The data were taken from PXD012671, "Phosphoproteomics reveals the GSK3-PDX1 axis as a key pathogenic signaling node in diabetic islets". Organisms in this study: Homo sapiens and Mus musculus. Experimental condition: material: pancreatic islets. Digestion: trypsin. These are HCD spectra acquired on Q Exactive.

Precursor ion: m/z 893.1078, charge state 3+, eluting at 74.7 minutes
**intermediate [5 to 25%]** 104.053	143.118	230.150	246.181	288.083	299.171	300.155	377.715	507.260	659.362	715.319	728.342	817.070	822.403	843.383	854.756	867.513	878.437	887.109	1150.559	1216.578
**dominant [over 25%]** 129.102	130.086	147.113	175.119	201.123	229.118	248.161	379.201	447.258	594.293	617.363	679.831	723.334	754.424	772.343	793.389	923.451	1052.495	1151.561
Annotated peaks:
147.113	y1
246.181	y2
447.258	y4
617.363	y6
754.424	y7
377.715	y7++
867.513	y8
1216.578	b24++
129.102	y1-H2O
130.086	y1-NH3
887.109	p-H2O+++
300.155	internal DLA
104.053	Imm-M
Interpretation: VCVETVESGAM[+15.9949]TKDLAGCIHGLSNVK
Chance of being right: 60%
Neutral mass: 2676.302 Da